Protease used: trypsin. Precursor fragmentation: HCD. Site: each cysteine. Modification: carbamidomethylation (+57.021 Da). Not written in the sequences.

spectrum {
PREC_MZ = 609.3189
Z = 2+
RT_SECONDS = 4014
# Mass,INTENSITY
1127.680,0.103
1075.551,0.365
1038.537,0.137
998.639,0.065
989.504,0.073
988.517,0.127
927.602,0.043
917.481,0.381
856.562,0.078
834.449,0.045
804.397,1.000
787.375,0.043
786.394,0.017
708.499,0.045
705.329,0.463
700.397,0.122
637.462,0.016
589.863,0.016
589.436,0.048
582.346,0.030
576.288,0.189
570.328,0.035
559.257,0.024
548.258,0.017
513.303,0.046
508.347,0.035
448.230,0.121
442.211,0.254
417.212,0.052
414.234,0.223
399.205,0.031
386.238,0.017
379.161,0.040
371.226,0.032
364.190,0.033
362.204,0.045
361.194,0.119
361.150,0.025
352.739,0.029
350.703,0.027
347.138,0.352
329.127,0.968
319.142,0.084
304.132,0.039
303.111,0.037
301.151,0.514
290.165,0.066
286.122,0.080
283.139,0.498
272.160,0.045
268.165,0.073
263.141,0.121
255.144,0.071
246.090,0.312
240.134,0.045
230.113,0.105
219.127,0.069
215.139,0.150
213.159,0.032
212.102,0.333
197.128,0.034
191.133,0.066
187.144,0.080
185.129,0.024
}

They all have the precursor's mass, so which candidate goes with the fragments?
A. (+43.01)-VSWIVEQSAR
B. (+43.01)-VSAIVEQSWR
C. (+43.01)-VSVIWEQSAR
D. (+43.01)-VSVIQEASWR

(+43.01)-VSAIVEQSWR, option B.

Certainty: 99%
Annotation: 804.397 y6, 301.151 b3, 283.139 b3-H2O, 705.329 y5, 917.481 y7, 1075.551 y9, 212.102 b2-H2O, 414.234 b4, 576.288 y4, 988.517 y8, 448.230 y3, 361.194 y2, 230.113 b2, 513.303 b5, 272.160 internal-SAI, 787.375 y6-NH3, 371.226 internal-SAIV, 213.159 internal-IV, 185.129 internal-AI, 559.257 y4-NH3, 386.238 a4, 786.394 y6-H2O